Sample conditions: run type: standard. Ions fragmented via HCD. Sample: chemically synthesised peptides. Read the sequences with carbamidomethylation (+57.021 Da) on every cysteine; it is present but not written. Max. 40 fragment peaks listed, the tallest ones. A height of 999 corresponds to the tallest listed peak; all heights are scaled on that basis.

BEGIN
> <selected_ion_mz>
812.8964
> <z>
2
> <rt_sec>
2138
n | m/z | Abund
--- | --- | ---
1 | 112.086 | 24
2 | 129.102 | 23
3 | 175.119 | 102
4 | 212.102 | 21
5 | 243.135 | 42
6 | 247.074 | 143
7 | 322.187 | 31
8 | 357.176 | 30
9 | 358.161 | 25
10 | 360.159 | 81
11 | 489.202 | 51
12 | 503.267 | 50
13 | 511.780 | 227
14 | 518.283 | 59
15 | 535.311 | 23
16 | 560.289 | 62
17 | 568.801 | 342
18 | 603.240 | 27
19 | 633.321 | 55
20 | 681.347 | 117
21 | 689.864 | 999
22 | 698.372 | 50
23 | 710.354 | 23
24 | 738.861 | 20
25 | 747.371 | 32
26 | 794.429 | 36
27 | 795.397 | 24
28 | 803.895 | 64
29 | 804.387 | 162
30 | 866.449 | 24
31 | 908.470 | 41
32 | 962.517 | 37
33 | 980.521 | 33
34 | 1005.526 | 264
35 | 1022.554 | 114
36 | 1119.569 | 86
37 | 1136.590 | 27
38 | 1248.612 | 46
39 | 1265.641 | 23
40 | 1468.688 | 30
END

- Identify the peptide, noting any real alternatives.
    MDIENPNLYGRFR: 99%

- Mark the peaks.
  689.864: y11²⁺; 568.801: y9²⁺; 1005.526: y8-NH3; 511.780: y8²⁺; 804.387: parent-NH3²⁺; 247.074: b2; 681.347: y5-NH3; 1022.554: y8; 175.119: y1; 1119.569: y9-NH3; 360.159: b3; 803.895: parent-H2O²⁺; 560.289: y9-NH3²⁺; 518.283: y4-NH3; 633.321: y10²⁺; 489.202: b4; 503.267: y8-NH3²⁺; 698.372: y5; 1248.612: y10-NH3; 243.135: internal IE; 908.470: y7-NH3; 794.429: y6-NH3; 747.371: y12²⁺; 322.187: y2; 357.176: internal IEN; 603.240: b5; 1136.590: y9; 358.161: internal DIE; 112.086: immonium R-NH3; 535.311: y4; 1265.641: y10; 212.102: internal NP; 738.861: y12-NH3²⁺